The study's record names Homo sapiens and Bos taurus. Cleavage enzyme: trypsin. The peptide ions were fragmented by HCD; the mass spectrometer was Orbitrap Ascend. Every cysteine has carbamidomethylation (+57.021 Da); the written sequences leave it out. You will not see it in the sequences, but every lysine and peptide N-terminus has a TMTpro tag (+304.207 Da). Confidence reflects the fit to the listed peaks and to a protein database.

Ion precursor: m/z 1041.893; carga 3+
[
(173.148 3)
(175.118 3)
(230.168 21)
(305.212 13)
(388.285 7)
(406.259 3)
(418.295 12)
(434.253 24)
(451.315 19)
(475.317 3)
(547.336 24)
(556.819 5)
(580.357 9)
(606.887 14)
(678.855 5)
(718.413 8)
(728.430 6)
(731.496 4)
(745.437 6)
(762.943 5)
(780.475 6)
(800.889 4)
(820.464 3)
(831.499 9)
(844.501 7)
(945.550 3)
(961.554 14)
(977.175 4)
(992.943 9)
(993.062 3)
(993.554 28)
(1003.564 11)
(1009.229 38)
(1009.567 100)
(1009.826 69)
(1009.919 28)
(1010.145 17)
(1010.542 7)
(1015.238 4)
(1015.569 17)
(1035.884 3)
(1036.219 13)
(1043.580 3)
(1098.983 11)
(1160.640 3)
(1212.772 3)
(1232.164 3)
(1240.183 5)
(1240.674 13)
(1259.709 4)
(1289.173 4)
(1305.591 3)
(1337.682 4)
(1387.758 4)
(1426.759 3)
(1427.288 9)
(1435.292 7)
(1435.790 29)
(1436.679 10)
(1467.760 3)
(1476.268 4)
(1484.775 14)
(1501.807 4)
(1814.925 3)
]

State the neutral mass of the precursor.
It is 3122.657 Da, since (m/z − 1.00728) × 3 gives that value.

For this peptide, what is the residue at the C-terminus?
Residue: lysine (K).

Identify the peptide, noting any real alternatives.
* ELPTVTTNVQNS[+79.9663]QDKSIEK - 99%

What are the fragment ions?
1009.567 precursor-H3PO4+++ iso1
1009.229 precursor-H3PO4+++
547.336 b(2)
434.253 b(1)
451.315 y(1)
1484.775 b(11)-NH3
606.887 y(5)++
305.212 cleaved tag
1036.219 precursor-NH3+++
580.357 y(2)
844.501 b(5)
780.475 y(4)
745.437 b(4)
728.430 y(7)++
1240.183 y(17)-H3PO4++
762.943 y(8)-H3PO4++
1289.173 y(17)++
1387.758 b(10)
1259.709 b(9)
1501.807 b(11)
406.259 a(1)
1212.772 y(5)
945.550 b(6)
1035.884 precursor-H2O+++
1160.640 b(8)

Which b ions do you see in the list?
b1, b2, b4, b5, b6, b8, b9, b10 and b11.

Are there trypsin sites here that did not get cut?
1 missed: after K15.

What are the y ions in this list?
y1, y2, y4, y5, y7 and y17.

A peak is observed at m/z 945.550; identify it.
mz=945.550; ion=b(6); description=the first 6 residues (ELPTVT), charge 1+